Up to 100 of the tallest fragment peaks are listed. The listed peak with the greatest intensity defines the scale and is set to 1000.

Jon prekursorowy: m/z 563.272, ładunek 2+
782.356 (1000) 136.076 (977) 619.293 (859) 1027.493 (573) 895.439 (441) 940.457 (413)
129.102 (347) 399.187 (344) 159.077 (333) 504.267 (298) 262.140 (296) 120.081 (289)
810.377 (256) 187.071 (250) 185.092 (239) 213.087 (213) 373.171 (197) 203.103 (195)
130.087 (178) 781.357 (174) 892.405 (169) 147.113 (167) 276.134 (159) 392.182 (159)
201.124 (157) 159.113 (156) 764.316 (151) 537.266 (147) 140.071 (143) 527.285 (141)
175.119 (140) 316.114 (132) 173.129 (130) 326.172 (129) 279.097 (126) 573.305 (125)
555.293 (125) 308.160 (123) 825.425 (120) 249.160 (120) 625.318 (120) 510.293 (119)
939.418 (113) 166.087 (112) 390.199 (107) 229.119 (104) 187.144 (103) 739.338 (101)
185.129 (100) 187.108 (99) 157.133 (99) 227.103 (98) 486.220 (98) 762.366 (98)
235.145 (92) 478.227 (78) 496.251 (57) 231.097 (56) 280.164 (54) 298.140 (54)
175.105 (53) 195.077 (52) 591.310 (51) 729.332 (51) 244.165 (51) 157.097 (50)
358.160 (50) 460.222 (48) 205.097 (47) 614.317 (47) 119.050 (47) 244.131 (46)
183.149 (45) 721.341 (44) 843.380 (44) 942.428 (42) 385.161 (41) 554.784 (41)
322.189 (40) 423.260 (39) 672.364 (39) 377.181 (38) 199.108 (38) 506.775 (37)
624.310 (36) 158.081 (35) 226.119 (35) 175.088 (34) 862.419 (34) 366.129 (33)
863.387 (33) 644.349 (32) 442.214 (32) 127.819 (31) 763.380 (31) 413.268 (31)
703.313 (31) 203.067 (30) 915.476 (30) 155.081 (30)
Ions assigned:
y1 147.113
y2 262.140
y4 504.267
y5 619.293
y6 782.356
y7 895.439
b2 231.097
y1-H2O 129.102
y1-NH3 130.087
y2-H2O 244.131
y3-H2O 373.171
b2-H2O 213.087
b3-H2O 326.172
a2 203.103
int(DLE) 358.160
int(LYD) 392.182
Y immonium 136.076
ID: ETLYDLEDK, highly likely
Modifications: none; From protein: Serine hydroxymethyltransferase (SMACR_03713, A0A8S9A4H1); Protein positions: 355-363; Taxon: Sordaria macrospora; Observed mass: 1124.529 Da

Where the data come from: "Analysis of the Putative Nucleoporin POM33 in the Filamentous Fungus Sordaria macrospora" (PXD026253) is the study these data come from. The origin of the sample is Sordaria macrospora. The sample: material: mycelium; medium: biomalt maize medium (BMM), liquid; time: 3 days growth; extract: anti-TagRFP-T pulldown, in-gel tryptic digest. Peptides were generated by digestion with trypsin. Spectra from Q Exactive HF. Note that fragments of known charge are reported as if singly charged.